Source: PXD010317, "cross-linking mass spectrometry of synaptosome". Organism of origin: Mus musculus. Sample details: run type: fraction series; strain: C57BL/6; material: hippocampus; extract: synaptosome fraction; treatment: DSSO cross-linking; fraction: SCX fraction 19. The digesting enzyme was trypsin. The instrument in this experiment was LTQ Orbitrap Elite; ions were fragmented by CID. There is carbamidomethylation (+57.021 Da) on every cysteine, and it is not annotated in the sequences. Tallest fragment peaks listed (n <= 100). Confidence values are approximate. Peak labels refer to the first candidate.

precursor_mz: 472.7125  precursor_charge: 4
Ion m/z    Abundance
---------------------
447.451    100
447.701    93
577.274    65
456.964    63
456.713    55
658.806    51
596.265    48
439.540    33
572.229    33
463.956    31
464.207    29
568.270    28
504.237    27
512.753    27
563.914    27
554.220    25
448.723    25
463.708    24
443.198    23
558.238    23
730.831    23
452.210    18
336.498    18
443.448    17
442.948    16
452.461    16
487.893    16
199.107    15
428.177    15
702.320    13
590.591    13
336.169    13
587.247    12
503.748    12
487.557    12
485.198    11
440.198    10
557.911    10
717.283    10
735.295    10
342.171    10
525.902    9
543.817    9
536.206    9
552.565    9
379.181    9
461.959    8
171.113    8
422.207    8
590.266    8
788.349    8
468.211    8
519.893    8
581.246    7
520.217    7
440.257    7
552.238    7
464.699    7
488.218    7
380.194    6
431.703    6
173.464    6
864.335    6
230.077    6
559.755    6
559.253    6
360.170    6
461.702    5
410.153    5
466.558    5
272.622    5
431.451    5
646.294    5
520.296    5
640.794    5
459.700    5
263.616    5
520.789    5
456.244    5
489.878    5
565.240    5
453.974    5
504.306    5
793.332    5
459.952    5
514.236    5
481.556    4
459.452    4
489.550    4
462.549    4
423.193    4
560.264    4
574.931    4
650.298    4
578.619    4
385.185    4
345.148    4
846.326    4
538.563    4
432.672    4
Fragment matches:
ion	m/z
y3	422.207
y5	646.294
y6^2+	380.194
y7^2+	448.723
y8^2+	512.753
y8^3+	342.171
y9^2+	577.274
y9^3+	385.185
y10^2+	658.806
y10^3+	439.540
y11^2+	702.320
y12^2+	730.831
y12^3+	487.557
y13^2+	788.349
y13^3+	525.902
y14^3+	563.914
y15^3+	596.265
y15^4+	447.451
b2	199.107
b4	428.177
b5	485.198
b6	572.229
b7	735.295
b8	864.335
b13^3+	489.550
b14^3+	538.563
b15^3+	581.246
y8-18^2+	503.748
y8-17^2+	504.237
y9-18^2+	568.270
y10-17^2+	650.298
b6-18	554.220
b7-18	717.283
b8-18	846.326
a2	171.113
prec-64^4+	456.713
prec-18^4+	468.211
int(ND)	230.077
y15^4+ iso1	447.701
prec-64^4+ iso1	456.964
y12^3+ iso1	487.893
Likeliest peptide: TPNDGSYEQHISHM(ox)QK
Confidence: very strong, 99%
Close rivals: none found
Formula: C78H118N24O29S
Monoisotopic mass: 1886.8217 Da
Error: -0.4 ppm
Backbone bonds with an ion: 14 of 15
Source protein: C2 domain-containing protein 5 (C2cd5, Q7TPS5)
Taxon: Mus musculus
Precursor neutral mass: 1886.821 Da
Residues the ladder does not order: S12-H13